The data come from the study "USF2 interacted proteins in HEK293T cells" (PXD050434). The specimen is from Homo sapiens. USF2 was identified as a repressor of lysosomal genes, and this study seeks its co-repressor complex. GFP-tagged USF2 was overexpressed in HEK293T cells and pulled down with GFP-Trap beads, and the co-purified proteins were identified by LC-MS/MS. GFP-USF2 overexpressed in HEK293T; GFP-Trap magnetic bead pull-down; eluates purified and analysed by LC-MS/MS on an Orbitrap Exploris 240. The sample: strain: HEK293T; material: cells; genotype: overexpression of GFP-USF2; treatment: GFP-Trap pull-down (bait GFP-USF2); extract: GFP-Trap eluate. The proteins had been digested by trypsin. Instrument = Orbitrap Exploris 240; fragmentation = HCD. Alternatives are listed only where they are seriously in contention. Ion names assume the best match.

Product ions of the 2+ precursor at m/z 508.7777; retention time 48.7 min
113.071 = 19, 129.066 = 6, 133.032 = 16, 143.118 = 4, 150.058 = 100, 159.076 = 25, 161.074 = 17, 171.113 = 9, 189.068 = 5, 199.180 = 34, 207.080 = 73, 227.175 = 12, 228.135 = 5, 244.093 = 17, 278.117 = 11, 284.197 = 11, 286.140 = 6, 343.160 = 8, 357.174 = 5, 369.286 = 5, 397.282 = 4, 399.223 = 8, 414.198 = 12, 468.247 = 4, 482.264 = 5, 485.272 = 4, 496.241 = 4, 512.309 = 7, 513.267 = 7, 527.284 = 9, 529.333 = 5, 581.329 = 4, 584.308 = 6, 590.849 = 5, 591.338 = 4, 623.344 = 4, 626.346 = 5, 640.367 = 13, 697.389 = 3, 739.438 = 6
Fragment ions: {"y1+": 150.058, "y2+": 207.080, "y3+": 278.117, "b2+": 227.175, "b3+": 284.197, "b4+": 397.282, "b5+": 512.309, "b6+": 640.367, "b7+": 739.438, "y2-H2O+": 189.068, "b6-NH3+": 623.344, "a2+": 199.180, "a4+": 369.286, "int AG": 129.066, "int IG-CO": 143.118, "int IG": 171.113, "int QV": 228.135, "int DQ": 244.093, "int GLD": 286.140, "int DQV": 343.160, "int LDQ": 357.174, "int IGLD": 399.223, "int GLDQ": 414.198}
Candidates:
  IIGLDQVAGM (very high)
PTMs: none
Calculated monoisotopic mass: 1015.5372 Da
Mass error: +3.6 ppm
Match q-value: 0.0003
Observed mass: 1015.541 Da